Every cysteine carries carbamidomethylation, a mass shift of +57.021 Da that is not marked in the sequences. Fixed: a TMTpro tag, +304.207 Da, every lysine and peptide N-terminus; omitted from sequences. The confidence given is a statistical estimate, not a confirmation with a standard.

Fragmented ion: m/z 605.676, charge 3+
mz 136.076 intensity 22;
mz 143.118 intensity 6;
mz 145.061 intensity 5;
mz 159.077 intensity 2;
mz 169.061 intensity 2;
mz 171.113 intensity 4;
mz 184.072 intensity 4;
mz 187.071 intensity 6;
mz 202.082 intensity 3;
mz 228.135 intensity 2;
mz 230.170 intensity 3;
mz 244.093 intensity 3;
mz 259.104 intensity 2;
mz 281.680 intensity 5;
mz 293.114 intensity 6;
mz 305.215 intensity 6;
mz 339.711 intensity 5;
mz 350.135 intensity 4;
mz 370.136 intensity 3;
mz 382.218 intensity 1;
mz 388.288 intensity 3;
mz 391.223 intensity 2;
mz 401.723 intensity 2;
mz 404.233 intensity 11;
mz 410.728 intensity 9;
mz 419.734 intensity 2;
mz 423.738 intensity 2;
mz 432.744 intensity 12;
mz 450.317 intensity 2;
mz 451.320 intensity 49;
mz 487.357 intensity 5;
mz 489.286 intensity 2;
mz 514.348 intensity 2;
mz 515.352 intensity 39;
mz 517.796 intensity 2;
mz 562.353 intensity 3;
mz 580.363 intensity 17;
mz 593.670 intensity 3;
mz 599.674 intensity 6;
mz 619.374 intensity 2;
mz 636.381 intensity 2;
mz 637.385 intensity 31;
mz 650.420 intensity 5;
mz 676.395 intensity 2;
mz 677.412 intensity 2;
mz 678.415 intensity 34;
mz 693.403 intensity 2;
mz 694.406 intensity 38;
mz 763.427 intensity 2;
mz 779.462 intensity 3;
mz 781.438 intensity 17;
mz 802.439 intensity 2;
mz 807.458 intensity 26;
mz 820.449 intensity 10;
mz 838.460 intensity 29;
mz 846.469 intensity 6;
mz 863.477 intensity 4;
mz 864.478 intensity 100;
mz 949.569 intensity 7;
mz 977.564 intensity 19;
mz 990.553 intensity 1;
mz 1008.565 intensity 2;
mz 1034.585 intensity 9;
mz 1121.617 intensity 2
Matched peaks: 451.320 is y1+ +K, 580.363 is y2+ +E, 637.385 is y3+ +G, 694.406 is y4+ +G, 781.438 is y5+ +S, 391.223 is y5++, 838.460 is y6+ +G, 419.734 is y6++, 1008.565 is y8+ +GL, 515.352 is b2+ +PL, 678.415 is b3+ +Y, 807.458 is b4+ +E, 864.478 is b5+ +G, 977.564 is b6+ +L, 1034.585 is b7+ +G, 1121.617 is b8+ +S, 562.353 is y2-H2O+, 281.680 is y2-H2O++, 619.374 is y3-H2O+, 676.395 is y4-H2O+, 763.427 is y5-H2O+, 382.218 is y5-H2O++, 820.449 is y6-H2O+, 410.728 is y6-H2O++, 990.553 is y8-H2O+, 846.469 is b5-H2O+, 487.357 is a2+, 650.420 is a3+, 779.462 is a4+, 949.569 is a6+, 599.674 is p-H2O+++, 143.118 is internal-GL-CO, 145.061 is internal-GS, 159.077 is internal-EG-CO, 169.061 is internal-EG-H2O, 171.113 is internal-GL, 184.072 is internal-GSG-H2O, 187.071 is internal-EG, 202.082 is internal-GSG, 228.135 is internal-GLG, 244.093 is internal-GGE, 259.104 is internal-GSGG, 293.114 is internal-YE, 350.135 is internal-YEG, 136.076 is immonium Y, 305.215 is tag ion
Leading candidate: PLYEGLGSGGEK (almost certain)
Modified residues: only the fixed ones
Explained intensity: 90%
From protein: Actin-related protein 10 (Actr10, Q9QZB7)
Protein positions: 2-13
Observed mass: 1814.006 Da

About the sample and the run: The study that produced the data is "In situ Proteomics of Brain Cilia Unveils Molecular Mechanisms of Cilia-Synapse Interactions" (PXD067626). The sample was sourced from Mus musculus. Sample conditions: extract: streptavidin-enriched biotinylated proteins; fraction: fraction 6. Proteins were proteolysed with trypsin. Precursors were fragmented using HCD.